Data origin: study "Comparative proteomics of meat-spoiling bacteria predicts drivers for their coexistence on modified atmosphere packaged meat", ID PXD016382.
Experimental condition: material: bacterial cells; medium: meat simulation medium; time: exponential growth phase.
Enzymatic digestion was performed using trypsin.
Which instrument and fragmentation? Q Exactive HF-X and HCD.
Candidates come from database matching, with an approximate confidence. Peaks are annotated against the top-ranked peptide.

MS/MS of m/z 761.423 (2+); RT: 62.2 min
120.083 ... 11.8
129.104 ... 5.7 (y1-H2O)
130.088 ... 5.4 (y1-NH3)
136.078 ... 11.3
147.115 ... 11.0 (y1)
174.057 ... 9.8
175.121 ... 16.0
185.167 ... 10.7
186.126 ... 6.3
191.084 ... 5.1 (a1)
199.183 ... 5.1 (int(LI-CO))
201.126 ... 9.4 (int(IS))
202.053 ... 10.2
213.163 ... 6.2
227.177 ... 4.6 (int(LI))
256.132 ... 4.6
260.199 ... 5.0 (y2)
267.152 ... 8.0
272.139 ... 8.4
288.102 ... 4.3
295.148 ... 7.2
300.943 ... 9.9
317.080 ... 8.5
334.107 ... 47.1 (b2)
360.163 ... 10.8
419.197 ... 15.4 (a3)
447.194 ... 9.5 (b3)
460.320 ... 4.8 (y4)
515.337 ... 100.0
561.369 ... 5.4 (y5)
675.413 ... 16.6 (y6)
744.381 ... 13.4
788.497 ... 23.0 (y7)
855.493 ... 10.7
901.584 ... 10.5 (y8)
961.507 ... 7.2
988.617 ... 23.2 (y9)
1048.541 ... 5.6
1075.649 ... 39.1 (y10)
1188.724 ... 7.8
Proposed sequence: W[Dioxidation]DISSLINTSLIK - high, 90%
Molecular formula: C68H112N16O23
Explained intensity: 46%
Protein's organism: Leuconostoc gelidum
Residues whose order the peaks leave open: W1-D2, S10-L11